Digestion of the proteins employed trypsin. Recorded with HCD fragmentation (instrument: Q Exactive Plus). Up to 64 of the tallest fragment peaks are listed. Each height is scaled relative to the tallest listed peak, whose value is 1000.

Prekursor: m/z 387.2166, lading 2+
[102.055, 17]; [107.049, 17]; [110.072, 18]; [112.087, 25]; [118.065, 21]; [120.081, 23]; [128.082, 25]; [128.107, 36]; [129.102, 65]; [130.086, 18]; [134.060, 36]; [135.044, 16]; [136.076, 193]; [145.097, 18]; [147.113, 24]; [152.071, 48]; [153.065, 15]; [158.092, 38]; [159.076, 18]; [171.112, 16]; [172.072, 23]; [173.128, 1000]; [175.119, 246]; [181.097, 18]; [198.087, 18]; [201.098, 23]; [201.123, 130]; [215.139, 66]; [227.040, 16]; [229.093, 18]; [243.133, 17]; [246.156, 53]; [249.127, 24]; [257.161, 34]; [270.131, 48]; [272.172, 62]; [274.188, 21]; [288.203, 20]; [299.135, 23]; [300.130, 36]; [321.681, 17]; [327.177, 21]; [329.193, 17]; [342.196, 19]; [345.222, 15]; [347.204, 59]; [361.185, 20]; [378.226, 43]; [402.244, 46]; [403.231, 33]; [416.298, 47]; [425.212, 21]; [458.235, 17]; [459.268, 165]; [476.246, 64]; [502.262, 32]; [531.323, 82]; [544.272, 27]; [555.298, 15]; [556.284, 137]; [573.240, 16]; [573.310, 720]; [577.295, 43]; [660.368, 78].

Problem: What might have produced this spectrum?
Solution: SINGGAVR
Estimated confidence: 0.99
Could also be: n/a

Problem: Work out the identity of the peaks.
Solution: 173.128 a2; 573.310 y6; 175.119 y1; 459.268 y5; 556.284 y6-NH3; 201.123 b2; 402.244 y4; 158.092 y1-NH3; 300.130 internal NGGA; 257.161 y2-NH3; 112.087 imm(R-NH3); 172.072 internal NG; 274.188 y2; 229.093 internal NGG; 171.112 internal AV; 345.222 y3

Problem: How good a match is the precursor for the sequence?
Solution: Against the calculated m/z of 387.2169, the error is -0.7 ppm.

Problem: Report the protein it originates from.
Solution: Serine/threonine-protein phosphatase 2A 55 kDa regulatory subunit B (AXG93_1054s1300, A0A176WPA0), residues 188 to 195 (shared; other genes: 1).

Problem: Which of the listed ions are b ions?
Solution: b2.